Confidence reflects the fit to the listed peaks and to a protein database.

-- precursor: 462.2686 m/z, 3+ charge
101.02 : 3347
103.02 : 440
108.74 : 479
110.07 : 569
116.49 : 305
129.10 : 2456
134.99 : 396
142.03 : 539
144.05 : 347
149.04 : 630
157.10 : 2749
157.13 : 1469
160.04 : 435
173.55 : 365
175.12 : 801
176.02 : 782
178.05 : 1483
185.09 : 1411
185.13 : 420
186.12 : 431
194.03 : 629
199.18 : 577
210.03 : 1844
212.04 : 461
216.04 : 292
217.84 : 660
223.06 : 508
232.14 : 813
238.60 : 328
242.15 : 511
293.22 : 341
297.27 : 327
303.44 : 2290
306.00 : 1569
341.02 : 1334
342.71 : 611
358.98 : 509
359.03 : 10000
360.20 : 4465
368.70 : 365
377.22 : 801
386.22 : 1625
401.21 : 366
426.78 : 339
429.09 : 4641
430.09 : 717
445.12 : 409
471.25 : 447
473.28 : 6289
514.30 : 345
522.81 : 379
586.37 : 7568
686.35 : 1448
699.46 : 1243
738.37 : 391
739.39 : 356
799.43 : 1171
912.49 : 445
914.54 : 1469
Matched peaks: 586.37 y5, 473.28 y4, 360.20 y3, 157.10 a2, 914.54 y8, 686.35 b7, 185.09 b2, 699.46 y6, 799.43 b8, 232.14 y2, 175.12 y1, 471.25 b5, 401.21 int. TGKN
Match: SPTGKNTLLLQGR
Reliability: very high, 99%
Competing matches: none found
PTMs: none; Molecular formula: C59H105N19O19; Calculated mass: 1383.7834 Da; Error: +0.4 ppm; Intensity explained: 38%; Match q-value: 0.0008; Protein: Large ribosomal subunit protein eL18 (Dvir\GJ13360, B4LI71); Residues: 130-142; Precursor neutral mass: 1383.784 Da; Order not shown by the fragments: S1-P2, T3-K5, N6-T7

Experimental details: Taxonomy: Drosophila virilis. FLAG pull-down; on-bead trypsin digestion, reduction, alkylation, desalting; Ultimate 3000 nanoLC, 15 cm ReproSil C18-AQ column, 50-min acetonitrile gradient; Q Exactive HF, data-dependent top-10 acquisition, label-free. The sample: treatment: FLAG pull-down of MSL2vir-FLAG; extract: anti-FLAG affinity purification, on-bead tryptic digest. Digestion enzyme: trypsin. The fragmentation method was HCD, and the measurements were made on Q Exactive HF.